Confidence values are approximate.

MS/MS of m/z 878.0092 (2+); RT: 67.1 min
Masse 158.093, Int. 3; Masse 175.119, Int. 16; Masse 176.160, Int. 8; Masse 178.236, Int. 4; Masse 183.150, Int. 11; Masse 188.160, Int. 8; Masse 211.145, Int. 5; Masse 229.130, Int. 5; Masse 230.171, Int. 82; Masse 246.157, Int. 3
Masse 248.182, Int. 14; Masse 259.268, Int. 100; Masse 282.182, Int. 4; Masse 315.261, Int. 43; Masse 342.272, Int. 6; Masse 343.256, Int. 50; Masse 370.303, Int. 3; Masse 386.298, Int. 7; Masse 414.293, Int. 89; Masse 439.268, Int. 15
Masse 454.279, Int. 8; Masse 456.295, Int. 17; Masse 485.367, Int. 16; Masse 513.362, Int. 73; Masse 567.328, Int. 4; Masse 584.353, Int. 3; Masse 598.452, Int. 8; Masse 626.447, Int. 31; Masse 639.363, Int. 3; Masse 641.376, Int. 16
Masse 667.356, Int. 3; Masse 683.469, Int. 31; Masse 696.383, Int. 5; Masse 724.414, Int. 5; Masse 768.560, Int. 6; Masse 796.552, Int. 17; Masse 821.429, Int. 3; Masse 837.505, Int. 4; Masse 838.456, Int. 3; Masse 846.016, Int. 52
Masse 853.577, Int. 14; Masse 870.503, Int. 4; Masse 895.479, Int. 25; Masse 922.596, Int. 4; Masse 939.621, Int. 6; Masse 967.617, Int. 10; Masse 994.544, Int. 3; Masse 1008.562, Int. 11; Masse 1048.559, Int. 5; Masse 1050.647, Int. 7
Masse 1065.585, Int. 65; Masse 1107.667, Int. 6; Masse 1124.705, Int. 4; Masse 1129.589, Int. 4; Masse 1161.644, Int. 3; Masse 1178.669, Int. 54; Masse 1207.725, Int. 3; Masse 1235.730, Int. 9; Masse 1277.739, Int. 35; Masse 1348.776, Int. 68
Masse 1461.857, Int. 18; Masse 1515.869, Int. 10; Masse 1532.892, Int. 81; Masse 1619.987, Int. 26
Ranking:
1. (+229.16)-IAVIGLGNM(+15.99)GQPIAR, 99%
Mods: a TMT 6/10/11-plex tag on the N-terminus and oxidation on M9
Molecular formula: C74[13C]4H136N21[15N]O21S
Calculated monoisotopic mass: 1754.0076 Da
Precursor mass error: -2.1 ppm
Bonds covered: 13 of 14
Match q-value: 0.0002
Protein match: Uncharacterized oxidoreductase YfjR (yfjR, O34969)
Position in protein: 3-17
Organism: Bacillus subtilis
Measured neutral mass: 1754.004 Da
Residues the ladder does not order: P12-I13
Assigned peaks:
y_1	175.12
y_2	246.16
y_4	456.30
y_5	584.35
y_6	641.38
y_11	1129.59
b_1	343.26
b_2	414.29
b_3	513.36
b_4	626.45
b_5	683.47
b_6	796.55
b_7	853.58
b_8	967.62
y_1-NH3	158.09
y_2-NH3	229.13
y_4-NH3	439.27
y_5-NH3	567.33
y_7-CH4SO	724.41
y_8-CH4SO	838.46
y_9-CH4SO	895.48
y_10-CH4SO	1008.56
y_11-CH4SO	1065.59
y_12-CH4SO	1178.67
y_13-CH4SO	1277.74
y_14-CH4SO	1348.78
b_11-CH4SO	1235.73
a_1	315.26
a_2	386.30
a_3	485.37
a_4	598.45
a_6	768.56
a_8	939.62
prec-CH4SO++	846.02
int PIA	282.18
intact tag	230.17

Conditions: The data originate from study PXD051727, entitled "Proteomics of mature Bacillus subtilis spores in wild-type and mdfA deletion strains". The sample was taken from Bacillus subtilis PY79. The protease here was trypsin. MS instrument: Orbitrap Fusion.